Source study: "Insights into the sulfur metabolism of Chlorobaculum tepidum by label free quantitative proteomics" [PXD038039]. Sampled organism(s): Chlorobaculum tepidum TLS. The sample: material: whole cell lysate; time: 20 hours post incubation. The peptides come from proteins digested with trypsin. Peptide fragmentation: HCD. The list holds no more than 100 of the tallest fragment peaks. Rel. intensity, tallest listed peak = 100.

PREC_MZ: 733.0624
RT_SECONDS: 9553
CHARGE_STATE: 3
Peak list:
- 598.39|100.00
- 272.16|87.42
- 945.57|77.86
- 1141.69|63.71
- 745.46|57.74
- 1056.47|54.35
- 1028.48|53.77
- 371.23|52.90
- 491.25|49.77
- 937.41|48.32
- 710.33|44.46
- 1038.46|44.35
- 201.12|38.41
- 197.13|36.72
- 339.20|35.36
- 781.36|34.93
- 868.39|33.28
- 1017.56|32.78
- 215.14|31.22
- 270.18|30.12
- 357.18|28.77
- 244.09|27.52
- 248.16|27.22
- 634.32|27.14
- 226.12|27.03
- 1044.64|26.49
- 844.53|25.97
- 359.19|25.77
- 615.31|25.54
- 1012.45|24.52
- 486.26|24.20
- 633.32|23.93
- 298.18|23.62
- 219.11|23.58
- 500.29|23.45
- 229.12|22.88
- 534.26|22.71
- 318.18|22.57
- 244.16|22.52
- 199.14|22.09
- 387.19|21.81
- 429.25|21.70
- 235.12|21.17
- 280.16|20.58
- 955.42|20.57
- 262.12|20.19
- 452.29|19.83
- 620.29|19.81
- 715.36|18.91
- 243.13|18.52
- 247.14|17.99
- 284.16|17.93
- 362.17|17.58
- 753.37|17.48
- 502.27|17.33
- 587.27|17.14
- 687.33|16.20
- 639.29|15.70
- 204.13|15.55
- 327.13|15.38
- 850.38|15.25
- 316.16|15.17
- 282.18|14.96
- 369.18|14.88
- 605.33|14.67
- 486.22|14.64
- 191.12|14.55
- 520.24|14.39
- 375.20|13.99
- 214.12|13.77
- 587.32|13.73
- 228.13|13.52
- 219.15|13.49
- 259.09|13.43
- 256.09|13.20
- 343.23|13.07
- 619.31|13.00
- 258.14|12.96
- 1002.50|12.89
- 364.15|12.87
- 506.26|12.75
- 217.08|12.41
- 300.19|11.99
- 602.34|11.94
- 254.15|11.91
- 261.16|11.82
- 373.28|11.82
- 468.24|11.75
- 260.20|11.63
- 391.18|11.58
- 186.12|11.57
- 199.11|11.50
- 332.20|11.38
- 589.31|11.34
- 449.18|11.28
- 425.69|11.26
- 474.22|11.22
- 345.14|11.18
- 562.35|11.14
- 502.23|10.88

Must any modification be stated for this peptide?
No modifications to list.

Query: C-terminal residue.
Lysine, K.

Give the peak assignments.
260.20	y2 +LK
373.28	y3 +L
598.39	y5 +PQ
745.46	y6 +F
844.53	y7 +V
945.57	y8 +T
1044.64	y9 +V
1141.69	y10 +P
639.29	b5
710.33	b6 +A
781.36	b7 +A
391.18	b7++
868.39	b8 +S
955.42	b9 +S
1056.47	b10 +T
562.35	y10-H2O++
850.38	b8-H2O
425.69	b8-H2O++
937.41	b9-H2O
1038.46	b10-H2O
753.37	a7
1028.48	a10
280.16	TPV-H2O internal
282.18	VTV-H2O internal
298.18	TPV internal
300.19	VTV internal
339.20	PQL internal
452.29	PQLL internal

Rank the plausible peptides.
{"DRFYGAASSTPVTVFPQLLK": "99%"}

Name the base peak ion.
Assignment for m/z 598.39: y5, i.e. the last 5 residues (PQLLK), charge 1+.

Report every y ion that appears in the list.
y2, y3, y5, y6, y7, y8, y9 and y10.

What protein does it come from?
CRISPR-associated protein, CT1133 family (CT1133, Q8KDC1), residues 512 to 531.